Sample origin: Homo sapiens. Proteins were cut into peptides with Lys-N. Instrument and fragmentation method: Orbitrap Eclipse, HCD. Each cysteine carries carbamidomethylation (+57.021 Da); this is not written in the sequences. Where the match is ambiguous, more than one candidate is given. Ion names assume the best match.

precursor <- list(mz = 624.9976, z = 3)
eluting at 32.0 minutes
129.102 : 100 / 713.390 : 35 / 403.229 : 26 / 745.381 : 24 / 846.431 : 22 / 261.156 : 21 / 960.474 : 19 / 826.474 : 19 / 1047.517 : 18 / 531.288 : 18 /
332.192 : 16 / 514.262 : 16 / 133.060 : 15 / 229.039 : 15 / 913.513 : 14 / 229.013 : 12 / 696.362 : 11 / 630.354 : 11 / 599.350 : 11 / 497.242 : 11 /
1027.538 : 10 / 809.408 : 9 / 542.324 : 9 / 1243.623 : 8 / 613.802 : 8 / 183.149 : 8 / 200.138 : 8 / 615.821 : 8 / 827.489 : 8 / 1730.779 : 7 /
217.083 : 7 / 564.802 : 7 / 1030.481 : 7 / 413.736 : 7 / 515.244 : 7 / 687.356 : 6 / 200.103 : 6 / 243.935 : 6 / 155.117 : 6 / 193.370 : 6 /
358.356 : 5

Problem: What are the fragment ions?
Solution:
ion	m/z
y1	133.060
y2	261.156
y3	332.192
y4	403.229
y5	531.288
y6	630.354
y7	745.381
y8	846.431
y9	960.474
y10	1047.517
b5	542.324
b6	599.350
b7	713.390
b8	826.474
b8 2+	413.736
b9	913.513
b10	1027.538
b11 2+	564.802
b12	1243.623
y5-NH3	514.262
y10-NH3	1030.481
y10-H2O 2+	515.244
b7-NH3	696.362
b12-NH3 2+	613.802
AQ internal	200.103
AK internal	200.138
TD internal	217.083

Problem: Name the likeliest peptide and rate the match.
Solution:
1. KTIAQGNLSNTDVQAAKN (near certain)

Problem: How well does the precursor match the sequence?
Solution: Taking 624.9973 as the calculated m/z, the error equals +0.5 ppm.

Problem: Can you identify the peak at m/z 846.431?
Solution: The signal at m/z 846.431 corresponds to y8, namely the last 8 residues (TDVQAAKN), charge 1+.

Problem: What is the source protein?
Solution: Cytochrome b-c1 complex subunit 2, mitochondrial (UQCRC2, P22695), residues 359 to 376.

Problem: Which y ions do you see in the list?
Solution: y1, y2, y3, y4, y5, y6, y7, y8, y9 and y10.